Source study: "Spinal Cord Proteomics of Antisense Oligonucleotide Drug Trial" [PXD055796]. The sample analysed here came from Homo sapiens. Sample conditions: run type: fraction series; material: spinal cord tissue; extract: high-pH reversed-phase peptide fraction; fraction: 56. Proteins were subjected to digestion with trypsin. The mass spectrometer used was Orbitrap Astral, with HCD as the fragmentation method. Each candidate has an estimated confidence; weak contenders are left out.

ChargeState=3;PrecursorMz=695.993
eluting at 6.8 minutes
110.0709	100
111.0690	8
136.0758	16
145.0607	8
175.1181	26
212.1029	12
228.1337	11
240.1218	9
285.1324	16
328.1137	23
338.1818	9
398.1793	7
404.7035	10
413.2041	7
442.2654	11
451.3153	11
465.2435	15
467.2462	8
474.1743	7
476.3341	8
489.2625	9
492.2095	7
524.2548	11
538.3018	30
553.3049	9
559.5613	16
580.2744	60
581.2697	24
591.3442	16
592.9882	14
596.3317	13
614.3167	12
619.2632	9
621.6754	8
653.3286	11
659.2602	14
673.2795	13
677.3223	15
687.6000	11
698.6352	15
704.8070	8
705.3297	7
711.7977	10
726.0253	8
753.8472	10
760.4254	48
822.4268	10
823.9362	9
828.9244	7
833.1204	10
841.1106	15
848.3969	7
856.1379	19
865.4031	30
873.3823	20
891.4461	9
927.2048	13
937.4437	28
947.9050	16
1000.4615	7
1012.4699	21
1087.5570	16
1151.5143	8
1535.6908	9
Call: (+304.21)-C(+57.02)DPPYHFPDDLSYR
Conf.: confident, 99%
Molecular formula: C88[13C]7H133N21[15N]2O28S; Calculated monoisotopic mass: 2084.9587 Da; Share of listed intensity explained: 42%; Cleavages seen: 10 of 13; Protein match: Contactin-1 (CNTN1, Q12860); Organism: Homo sapiens; Measured neutral mass: 2084.957 Da; Order not shown by the fragments: P4-Y5, P8-D9, L11-S12
Marked peaks: y1 = 175.1181; y2 = 338.1818; y4 = 538.3018; y5 = 653.3286; y7 = 865.4031; y8 = 1012.4699; y11^2+ = 705.3297; y12^2+ = 753.8472; b1 = 465.2435; b2 = 580.2744; b3 = 677.3223; b5 = 937.4437; int PDD = 328.1137; int PYH = 398.1793; immonium H = 110.0709; immonium Y = 136.0758